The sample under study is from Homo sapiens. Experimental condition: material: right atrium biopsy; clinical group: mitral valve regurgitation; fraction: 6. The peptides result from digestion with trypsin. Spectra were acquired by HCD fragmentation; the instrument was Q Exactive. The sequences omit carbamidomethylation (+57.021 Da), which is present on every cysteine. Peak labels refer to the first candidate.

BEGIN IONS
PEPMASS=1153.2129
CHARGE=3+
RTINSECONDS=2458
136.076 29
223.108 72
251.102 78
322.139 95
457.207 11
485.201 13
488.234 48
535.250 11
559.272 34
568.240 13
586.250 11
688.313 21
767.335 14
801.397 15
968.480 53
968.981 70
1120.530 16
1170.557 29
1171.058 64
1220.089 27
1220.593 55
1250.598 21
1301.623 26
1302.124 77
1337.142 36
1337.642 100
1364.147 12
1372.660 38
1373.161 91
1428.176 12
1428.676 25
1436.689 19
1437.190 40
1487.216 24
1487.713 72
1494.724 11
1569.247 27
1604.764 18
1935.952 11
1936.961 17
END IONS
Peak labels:
  488.234 y4+
  559.272 y5+
  688.313 y6+
  801.397 y7+
  1250.598 y11+
  1494.724 y13+
  1935.952 y17+
  968.480 y17++
  1170.557 y21++
  1220.089 y22++
  1301.623 y23++
  1337.142 y24++
  1372.660 y25++
  1436.689 y26++
  1487.216 y27++
  251.102 b2+
  322.139 b3+
  485.201 b4+
  586.250 b5+
  1364.147 y25-NH3++
  1428.176 y26-NH3++
  568.240 b5-H2O+
  767.335 b7-H2O+
  223.108 a2+
  457.207 a4+
  136.076 imm. Y
  968.981 y17++ 13C
  1171.058 y21++ 13C
  1220.593 y22++ 13C
  1302.124 y23++ 13C
  1337.642 y24++ 13C
  1373.161 y25++ 13C
  1428.676 y26-NH3++ 13C
  1437.190 y26++ 13C
  1487.713 y27++ 13C
  1936.961 y17+ 13C
Best candidate: SYAYTQAAYVTTSDPTRSPFPSQHLEAPEDK, high, 99%
PTMs: none; Precursor error: +1.7 ppm; Backbone bonds with an ion: 16 of 30; Species: Homo sapiens; Precursor neutral mass: 3456.617 Da; Order not fixed by the main ion series: S1-Y2, T11-D14, P15-S18, P19-F20, P21-H24, P28-K31